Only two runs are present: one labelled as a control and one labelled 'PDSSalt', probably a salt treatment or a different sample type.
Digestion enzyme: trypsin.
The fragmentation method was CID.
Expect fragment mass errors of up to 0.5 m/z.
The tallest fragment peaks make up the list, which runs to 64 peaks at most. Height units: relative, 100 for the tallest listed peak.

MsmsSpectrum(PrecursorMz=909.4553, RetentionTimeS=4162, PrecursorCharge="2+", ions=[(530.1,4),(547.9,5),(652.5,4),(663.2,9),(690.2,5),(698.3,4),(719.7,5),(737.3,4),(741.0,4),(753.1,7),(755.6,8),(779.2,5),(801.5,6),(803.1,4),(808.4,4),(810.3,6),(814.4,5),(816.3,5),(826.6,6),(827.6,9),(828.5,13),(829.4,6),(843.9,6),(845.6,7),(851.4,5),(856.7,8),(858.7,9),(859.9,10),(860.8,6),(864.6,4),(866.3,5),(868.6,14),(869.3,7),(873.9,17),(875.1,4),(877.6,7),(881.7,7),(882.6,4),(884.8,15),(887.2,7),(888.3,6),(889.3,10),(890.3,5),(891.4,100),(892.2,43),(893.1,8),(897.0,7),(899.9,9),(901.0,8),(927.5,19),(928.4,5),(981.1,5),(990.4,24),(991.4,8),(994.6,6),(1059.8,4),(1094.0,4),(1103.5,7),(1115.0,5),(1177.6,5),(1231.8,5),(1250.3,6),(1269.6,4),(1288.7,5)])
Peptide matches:
1. LMGDLGQIVPMNYNPR (confidence 0.90)
Modifications: none
Calculated monoisotopic mass: 1816.8964 Da
Share of listed intensity explained: 44%
Backbone bonds with an ion: 6 of 15
Residues whose order the peaks leave open: L1-L5, G6-Q7, P10-M11, Y13-R16
Annotation:
- b_5, 530.1
- y_5, 663.2
- b_7-NH3, 698.3
- b_8-H2O, 810.3
- b_8, 828.5
- b_8 iso1, 829.4
- y_7, 891.4
- y_7 iso1, 892.2
- b_9, 927.5
- b_9 iso1, 928.4
- y_8, 990.4
- y_8 iso1, 991.4
- y_9, 1103.5
- b_12, 1269.6
- y_11, 1288.7